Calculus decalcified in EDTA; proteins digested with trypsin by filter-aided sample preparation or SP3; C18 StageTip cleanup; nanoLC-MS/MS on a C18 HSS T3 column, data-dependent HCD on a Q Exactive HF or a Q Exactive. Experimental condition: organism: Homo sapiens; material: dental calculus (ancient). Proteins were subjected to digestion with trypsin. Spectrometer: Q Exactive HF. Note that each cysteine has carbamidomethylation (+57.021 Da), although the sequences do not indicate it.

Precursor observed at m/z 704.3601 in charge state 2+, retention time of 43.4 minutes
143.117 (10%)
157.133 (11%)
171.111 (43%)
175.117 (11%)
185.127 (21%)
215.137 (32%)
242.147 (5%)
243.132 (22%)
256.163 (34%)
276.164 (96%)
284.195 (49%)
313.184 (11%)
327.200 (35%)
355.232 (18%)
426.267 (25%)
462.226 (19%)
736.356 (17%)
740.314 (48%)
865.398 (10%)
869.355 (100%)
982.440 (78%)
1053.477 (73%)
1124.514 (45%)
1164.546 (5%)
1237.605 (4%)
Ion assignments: 143.117 (a2), 157.133 (int AL-CO), 171.111 (b2), 175.117 (y1), 185.127 (int AL), 215.137 (int IE-CO), 243.132 (int IE), 256.163 (int ALA), 276.164 (y2), 284.195 (b3), 327.200 (int ALAA), 355.232 (b4), 426.267 (b5), 462.226 (y4), 740.314 (y6), 869.355 (y7), 982.440 (y8), 1053.477 (y9), 1124.514 (y10), 1237.605 (y11)
First choice: VALAAIEYDADTR 99%
Chemical formula: C61H98N16O22
Precursor mass error: +1.1 ppm
Backbone bonds with an ion: 9 of 12
Neutral mass: 1406.706 Da